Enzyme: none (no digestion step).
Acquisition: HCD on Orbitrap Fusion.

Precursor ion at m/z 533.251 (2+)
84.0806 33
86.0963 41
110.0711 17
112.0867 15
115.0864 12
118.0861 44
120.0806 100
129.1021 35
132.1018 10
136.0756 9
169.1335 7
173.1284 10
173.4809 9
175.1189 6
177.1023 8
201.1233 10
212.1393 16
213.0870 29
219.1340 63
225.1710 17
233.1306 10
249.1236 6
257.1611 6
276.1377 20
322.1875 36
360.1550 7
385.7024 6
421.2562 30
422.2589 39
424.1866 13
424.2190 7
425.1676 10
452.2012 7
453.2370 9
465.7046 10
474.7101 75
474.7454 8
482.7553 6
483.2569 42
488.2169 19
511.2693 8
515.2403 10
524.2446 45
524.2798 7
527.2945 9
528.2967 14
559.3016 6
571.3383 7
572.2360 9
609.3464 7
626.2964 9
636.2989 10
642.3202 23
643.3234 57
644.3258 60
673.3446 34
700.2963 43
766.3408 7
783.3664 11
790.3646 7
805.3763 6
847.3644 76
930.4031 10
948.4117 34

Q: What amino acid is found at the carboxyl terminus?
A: Valine, i.e. V.

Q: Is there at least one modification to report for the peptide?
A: Yes: oxidation on M2.

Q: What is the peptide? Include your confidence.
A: KM[Oxidation]PDPDFTV (almost certain, 99%)

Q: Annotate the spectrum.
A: {"imm(F)": 120.0806, "b7": 847.3644, "b8^2+": 474.7101, "y2": 219.1340, "precursor-H2O^2+": 524.2446, "y1": 118.0861, "b6": 700.2963, "b8": 948.4117, "imm(K-NH3)": 84.0806, "int(PD)": 213.0870, "b2": 276.1377, "b4": 488.2169, "b2-CH4SO": 212.1393, "b7^2+": 424.1866, "b7-CH4SO": 783.3664, "b6-CH4SO": 636.2989, "y2-H2O": 201.1233, "b8-H2O^2+": 465.7046, "b8-H2O": 930.4031, "int(PDPD)": 425.1676, "int(PDPDF)": 572.2360, "y7": 790.3646, "int(PDF)": 360.1550, "b4-CH4SO": 424.2190, "int(FT)": 249.1236}